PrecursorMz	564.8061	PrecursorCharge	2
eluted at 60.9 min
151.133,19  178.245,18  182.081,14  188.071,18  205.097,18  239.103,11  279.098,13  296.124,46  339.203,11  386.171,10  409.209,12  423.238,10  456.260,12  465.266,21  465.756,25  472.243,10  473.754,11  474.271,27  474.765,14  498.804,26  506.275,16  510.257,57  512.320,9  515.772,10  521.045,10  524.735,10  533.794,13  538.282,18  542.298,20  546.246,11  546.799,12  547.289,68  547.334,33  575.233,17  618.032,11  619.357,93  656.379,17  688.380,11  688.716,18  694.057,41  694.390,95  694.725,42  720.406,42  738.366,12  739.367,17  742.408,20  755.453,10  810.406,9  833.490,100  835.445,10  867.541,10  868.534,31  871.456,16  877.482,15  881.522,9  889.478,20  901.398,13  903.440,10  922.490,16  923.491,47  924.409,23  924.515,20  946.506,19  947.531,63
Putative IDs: {"TRFTITLNY": 0.99}
Calculated mass: 1127.5975 Da | Precursor mass error: +0.1 ppm | Intensity explained: 36% | Bonds covered: 6 of 8 | Source protein: F-box only protein 7 (FBXO7, Q9Y3I1) | Protein positions: 44-52 | Protein's organism: Homo sapiens | Stretches of unproven order: T1-R2, F3-T4
Peak identities:
151.133,19(?)  178.245,18(?)  182.081,14(y1)  188.071,18(?)  205.097,18(?)  239.103,11(?)  279.098,13(y2-NH3)  296.124,46(y2)  339.203,11(?)  386.171,10(?)  409.209,12(y3)  423.238,10(?)  456.260,12(?)  465.266,21(b8-H2O++)  465.756,25(b8-NH3++)  472.243,10(?)  473.754,11(?)  474.271,27(b8++)  474.765,14(?)  498.804,26(?)  506.275,16(b4)  510.257,57(y4)  512.320,9(?)  515.772,10(?)  521.045,10(?)  524.735,10(?)  533.794,13(?)  538.282,18(?)  542.298,20(?)  546.246,11(?)  546.799,12(?)  547.289,68(?)  547.334,33(?)  575.233,17(?)  618.032,11(?)  619.357,93(b5)  656.379,17(?)  688.380,11(?)  688.716,18(?)  694.057,41(?)  694.390,95(?)  694.725,42(?)  720.406,42(b6)  738.366,12(?)  739.367,17(?)  742.408,20(?)  755.453,10(?)  810.406,9(?)  833.490,100(b7)  835.445,10(?)  867.541,10(?)  868.534,31(?)  871.456,16(y7)  877.482,15(?)  881.522,9(?)  889.478,20(?)  901.398,13(?)  903.440,10(?)  922.490,16(?)  923.491,47(?)  924.409,23(?)  924.515,20(?)  946.506,19(?)  947.531,63(b8)

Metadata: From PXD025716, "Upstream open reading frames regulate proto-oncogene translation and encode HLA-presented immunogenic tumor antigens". The sample is from Homo sapiens. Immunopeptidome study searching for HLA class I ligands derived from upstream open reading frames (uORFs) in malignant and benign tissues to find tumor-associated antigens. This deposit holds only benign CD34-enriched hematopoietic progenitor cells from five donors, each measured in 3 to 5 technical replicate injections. Conditions of this sample: material: CD34-enriched hematopoietic progenitor cells from mobilized blood; clinical group: benign (no hematological malignancy); extract: HLA class I peptides (W6/32 immunoaffinity); method: nano-LC-MS/MS, Orbitrap Fusion Lumos, CID, positive. Prep note: protease digestion skipped. Fragmentation: CID.